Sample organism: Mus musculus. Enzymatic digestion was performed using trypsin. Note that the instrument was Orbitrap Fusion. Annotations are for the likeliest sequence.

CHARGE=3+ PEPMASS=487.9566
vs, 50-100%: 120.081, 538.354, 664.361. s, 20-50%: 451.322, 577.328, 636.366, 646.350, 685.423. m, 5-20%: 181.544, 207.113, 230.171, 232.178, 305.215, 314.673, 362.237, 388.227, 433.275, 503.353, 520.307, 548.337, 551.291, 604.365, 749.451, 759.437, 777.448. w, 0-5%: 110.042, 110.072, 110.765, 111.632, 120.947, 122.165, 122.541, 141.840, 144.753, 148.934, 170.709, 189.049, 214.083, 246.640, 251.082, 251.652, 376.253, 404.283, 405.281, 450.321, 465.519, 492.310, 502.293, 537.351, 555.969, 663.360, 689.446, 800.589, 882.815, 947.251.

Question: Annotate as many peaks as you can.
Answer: Imm-F 120.081, cleaved tag 305.215, b1 362.237, a2 405.281, b2 433.275, y1 451.322, a3 492.310, b3-H2O 502.293, b3 520.307, y2 538.354, b4 577.328, a5 636.366, b5-H2O 646.350, b5 664.361, y3 685.423, a6 749.451, b6-H2O 759.437, b6 777.448

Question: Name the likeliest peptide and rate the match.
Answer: (tmtpro)-GASGSIFSK(tmtpro)
Conf.: 99%

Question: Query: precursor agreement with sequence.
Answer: The mass error is -0.3 ppm, as the calculated m/z is 487.9568.

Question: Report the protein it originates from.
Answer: Serine/threonine-protein kinase MARK2 (Mark2, Q05512), residues 626 to 634.

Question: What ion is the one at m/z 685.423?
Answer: The peak at m/z 685.423 comes from y3, that is, the last 3 residues (FSK), charge 1+.

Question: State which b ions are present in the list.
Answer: b1, b2, b3, b4, b5 and b6.